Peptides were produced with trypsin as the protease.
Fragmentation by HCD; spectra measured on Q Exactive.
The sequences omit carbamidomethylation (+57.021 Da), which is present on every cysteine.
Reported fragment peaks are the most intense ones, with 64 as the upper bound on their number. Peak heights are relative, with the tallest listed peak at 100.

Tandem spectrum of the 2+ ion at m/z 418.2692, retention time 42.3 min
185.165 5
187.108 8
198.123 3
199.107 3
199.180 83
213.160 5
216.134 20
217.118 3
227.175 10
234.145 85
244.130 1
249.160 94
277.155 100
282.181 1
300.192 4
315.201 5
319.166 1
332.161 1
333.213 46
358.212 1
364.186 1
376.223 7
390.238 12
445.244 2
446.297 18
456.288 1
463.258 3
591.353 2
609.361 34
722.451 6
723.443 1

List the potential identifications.
LIYLVSK (confidence 0.99)

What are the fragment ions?
* 185.17 = LV-CO internal
* 187.11 = VS internal
* 199.18 = a2
* 213.16 = LV internal
* 216.13 = y2-H2O
* 217.12 = y2-NH3
* 227.18 = b2
* 234.15 = y2
* 249.16 = IY-CO internal
* 277.16 = IY internal
* 282.18 = LVS-H2O internal
* 300.19 = LVS internal
* 315.20 = y3-H2O
* 333.21 = y3
* 376.22 = YLV internal
* 390.24 = b3
* 446.30 = y4
* 463.26 = YLVS internal
* 591.35 = y5-H2O
* 609.36 = y5
* 722.45 = y6

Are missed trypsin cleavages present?
Missed sites: 0.